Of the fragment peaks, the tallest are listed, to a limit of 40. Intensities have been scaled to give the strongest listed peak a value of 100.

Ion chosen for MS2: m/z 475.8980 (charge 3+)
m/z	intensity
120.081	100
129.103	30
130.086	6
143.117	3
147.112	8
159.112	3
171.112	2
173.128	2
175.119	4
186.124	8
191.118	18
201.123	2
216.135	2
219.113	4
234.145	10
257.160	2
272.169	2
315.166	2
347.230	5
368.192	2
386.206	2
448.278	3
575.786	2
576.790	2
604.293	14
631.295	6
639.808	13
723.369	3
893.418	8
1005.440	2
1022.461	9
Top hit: FAGKEGNNC[Carbamidomethyl]TLSK
Match confidence: 99%
PTMs: carbamidomethylation on C9
Molecular formula: C59H96N18O21S
Explained intensity: 90%
Bonds covered: 9 of 12
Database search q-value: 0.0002
Peaks accounted for: 120.081 [imm F] | 129.103 [y1-H2O] | 130.086 [y1-NH3] | 147.112 [y1] | 173.128 [internal-LS-CO] | 186.124 [internal-GK] | 191.118 [a2] | 201.123 [internal-LS] | 216.135 [y2-H2O] | 219.113 [b2] | 234.145 [y2] | 257.160 [internal-AGK] | 315.166 [internal-GKE] | 347.230 [y3] | 386.206 [internal-AGKE] | 448.278 [y4] | 575.786 [y10(2+)] | 604.293 [y11(2+)] | 639.808 [y12(2+)] | 893.418 [y8] | 1005.440 [y9-NH3] | 1022.461 [y9]

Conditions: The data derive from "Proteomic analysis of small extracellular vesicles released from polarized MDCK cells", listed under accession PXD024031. The material is from Canis lupus familiaris. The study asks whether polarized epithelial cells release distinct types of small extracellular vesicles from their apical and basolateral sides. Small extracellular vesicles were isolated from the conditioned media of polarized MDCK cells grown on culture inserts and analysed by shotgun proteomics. Conditions of this sample: strain: MDCK; material: small extracellular vesicles (100,000 g pellet) from conditioned medium; medium: culture medium without fetal bovine serum. Digestion protease: trypsin. The measurements were made on Q Exactive.